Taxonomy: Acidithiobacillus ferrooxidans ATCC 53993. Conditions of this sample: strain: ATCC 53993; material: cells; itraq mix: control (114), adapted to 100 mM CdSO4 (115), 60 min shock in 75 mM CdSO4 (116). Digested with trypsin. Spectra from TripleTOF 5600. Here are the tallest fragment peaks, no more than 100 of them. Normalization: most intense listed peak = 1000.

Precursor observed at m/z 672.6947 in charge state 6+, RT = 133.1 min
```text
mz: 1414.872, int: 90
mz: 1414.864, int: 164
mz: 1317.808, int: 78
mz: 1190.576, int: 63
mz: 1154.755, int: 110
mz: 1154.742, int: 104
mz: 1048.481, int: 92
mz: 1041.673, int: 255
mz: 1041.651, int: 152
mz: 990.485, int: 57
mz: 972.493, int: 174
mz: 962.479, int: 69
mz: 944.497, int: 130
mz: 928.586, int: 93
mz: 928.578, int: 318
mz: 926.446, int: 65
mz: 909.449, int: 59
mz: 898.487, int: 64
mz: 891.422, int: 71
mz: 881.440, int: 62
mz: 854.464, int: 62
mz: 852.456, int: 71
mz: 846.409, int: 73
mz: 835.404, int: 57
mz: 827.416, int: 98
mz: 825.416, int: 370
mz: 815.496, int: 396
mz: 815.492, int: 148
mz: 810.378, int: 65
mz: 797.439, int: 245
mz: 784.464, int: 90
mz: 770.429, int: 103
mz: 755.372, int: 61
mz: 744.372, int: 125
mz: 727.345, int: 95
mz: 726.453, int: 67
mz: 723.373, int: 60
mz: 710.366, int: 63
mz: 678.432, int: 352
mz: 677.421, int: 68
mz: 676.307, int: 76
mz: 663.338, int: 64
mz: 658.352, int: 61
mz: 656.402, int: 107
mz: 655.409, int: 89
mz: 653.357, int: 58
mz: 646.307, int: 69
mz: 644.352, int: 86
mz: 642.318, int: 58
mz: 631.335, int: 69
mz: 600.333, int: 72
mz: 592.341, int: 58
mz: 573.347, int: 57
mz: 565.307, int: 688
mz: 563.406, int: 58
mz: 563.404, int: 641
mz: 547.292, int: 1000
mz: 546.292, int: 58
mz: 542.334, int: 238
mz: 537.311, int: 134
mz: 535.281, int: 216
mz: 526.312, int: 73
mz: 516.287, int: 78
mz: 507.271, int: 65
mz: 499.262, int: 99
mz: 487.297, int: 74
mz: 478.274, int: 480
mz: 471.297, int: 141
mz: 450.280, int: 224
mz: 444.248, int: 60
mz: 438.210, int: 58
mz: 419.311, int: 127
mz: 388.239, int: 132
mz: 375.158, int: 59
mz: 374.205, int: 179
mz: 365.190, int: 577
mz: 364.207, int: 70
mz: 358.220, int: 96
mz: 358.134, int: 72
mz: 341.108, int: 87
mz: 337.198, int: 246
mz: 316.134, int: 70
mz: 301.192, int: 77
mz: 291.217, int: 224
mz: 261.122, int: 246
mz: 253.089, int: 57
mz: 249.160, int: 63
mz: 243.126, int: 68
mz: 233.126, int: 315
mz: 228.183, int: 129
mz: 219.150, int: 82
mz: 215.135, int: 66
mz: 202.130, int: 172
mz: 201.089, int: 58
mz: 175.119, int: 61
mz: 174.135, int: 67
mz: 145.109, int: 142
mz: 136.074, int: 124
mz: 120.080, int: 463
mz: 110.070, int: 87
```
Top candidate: [iTRAQ4plex]-GYLSPYFVNNQDK[iTRAQ4plex]M[Oxidation]VAELENPYILLHDK[iTRAQ4plex]K[iTRAQ4plex] (99%)
Molecular formula: C174[13C]12H288N42[15N]4O51S
Error: -2.9 ppm
Bond coverage: 15 of 28
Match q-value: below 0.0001
Protein match: Chaperonin GroEL (groEL, B5EN19)
Organism: Acidithiobacillus ferrooxidans
Precursor neutral mass: 4030.125 Da
Residues whose order the peaks leave open: P5-Y6, V8-N20
Labelled peaks: Imm-H at 110.070, Imm-F at 120.080, Imm-Y at 136.074, tag ion at 145.109, a1 at 174.135, b1 at 202.130, int PY-28 at 233.126, int PY at 261.122, y1 at 291.217, a2 at 337.198, int NQD at 358.134, b2 at 365.190, int PYI at 374.205, a3 at 450.280, b3 at 478.274, int QDK[iTRAQ4plex] at 516.287, a4 at 537.311, b4-18 at 547.292, y2 at 563.406, b4 at 565.307, b5-18 at 644.352, y3 at 678.432, y4 at 815.496, b6 at 825.416, y5 at 928.578, a7 at 944.497, b7 at 972.493, y6 at 1041.673, y7 at 1154.755, y8 at 1317.808, y9 at 1414.864